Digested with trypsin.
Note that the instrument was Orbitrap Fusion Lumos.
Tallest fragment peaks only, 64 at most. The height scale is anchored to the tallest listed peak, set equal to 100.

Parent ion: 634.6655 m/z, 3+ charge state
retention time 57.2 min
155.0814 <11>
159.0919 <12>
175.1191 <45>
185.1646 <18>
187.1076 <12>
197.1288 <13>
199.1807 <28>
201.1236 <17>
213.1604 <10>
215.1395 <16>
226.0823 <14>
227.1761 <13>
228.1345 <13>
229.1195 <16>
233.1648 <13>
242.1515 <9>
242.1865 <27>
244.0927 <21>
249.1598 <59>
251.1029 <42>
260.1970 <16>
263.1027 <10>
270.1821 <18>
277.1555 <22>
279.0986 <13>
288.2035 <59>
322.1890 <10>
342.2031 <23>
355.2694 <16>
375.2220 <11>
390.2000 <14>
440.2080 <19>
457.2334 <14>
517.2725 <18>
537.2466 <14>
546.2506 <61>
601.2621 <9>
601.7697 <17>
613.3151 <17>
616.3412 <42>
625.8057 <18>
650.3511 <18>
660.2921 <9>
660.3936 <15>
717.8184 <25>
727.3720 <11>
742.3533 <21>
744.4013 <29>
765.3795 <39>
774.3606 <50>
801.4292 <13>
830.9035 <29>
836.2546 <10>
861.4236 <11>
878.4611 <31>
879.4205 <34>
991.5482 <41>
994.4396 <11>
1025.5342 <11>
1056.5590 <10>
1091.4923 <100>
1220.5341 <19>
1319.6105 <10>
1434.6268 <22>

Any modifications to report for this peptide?
Negative.

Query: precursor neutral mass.
That works out to 1900.975 Da: (m/z − 1.00728) × 3.

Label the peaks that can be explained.
175.1191 -> y1 | 322.1890 -> y2 | 613.3151 -> y4 | 742.3533 -> y5 | 440.2080 -> y6++ | 994.4396 -> y7 | 1091.4923 -> y8 | 546.2506 -> y8++ | 1220.5341 -> y9 | 1319.6105 -> y10 | 1434.6268 -> y11 | 717.8184 -> y11++ | 774.3606 -> y12++ | 830.9035 -> y13++ | 242.1865 -> b2 | 355.2694 -> b3 | 537.2466 -> y8-H2O++ | 601.7697 -> y9-H2O++ | 342.2031 -> int IID | 457.2334 -> int IDVE

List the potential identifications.
IKIIDVEPDHEYQFR
Confidence in the match: 99%